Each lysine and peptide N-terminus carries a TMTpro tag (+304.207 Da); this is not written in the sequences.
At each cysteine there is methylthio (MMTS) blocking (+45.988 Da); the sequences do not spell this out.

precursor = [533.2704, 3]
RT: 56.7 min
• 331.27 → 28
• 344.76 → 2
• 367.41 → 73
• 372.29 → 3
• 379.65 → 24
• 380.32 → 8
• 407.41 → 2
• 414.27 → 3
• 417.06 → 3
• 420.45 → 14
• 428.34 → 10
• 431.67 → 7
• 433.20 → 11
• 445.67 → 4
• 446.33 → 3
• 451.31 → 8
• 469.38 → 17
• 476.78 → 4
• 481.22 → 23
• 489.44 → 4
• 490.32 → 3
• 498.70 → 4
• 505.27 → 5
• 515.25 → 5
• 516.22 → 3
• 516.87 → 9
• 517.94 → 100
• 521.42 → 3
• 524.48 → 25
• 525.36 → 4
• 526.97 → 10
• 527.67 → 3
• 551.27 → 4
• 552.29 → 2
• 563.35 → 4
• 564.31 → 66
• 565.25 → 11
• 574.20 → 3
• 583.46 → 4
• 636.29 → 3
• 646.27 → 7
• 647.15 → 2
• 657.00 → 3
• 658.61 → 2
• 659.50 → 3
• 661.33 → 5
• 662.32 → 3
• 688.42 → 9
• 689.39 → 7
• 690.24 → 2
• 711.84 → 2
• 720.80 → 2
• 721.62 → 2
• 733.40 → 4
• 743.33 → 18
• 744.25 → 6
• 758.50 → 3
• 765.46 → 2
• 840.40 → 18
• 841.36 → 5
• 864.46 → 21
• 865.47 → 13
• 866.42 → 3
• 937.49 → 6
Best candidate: QMPPPPPCPAGR, very strong, 99%
Modified residues: only the fixed ones
Chemical formula: C63[13C]7H113N17[15N]2O17S3
Precursor mass error: -0.4 ppm
Protein: Isoform 6 of SHC-transforming protein 1 (SHC1, P29353-6)
Species: Homo sapiens
Measured neutral mass: 1596.789 Da
Explained peaks: y10^2 at 517.94, b2 at 564.31, b3^2 at 331.27, y8 at 840.40, y7 at 743.33, y9^2 at 469.38, b2+i at 565.25, b1 at 433.20, b5^2 at 428.34, y6 at 646.27, y9 at 937.49, y7+i at 744.25, b3 at 661.33, y8+i at 841.36, y7^2 at 372.29, b4 at 758.50, b3+i at 662.32, y6+i at 647.15

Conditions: The biological source of the sample is Homo sapiens. Conditions of this sample: strain: neuroblastoma cell line expressing inducible ALK-BirA*; material: cells; extract: streptavidin pull-down of biotinylated proteins. The sample was digested using trypsin. The instrument was Orbitrap Fusion Lumos, and the fragmentation method was CID. Expect fragment mass errors of up to 0.5 m/z.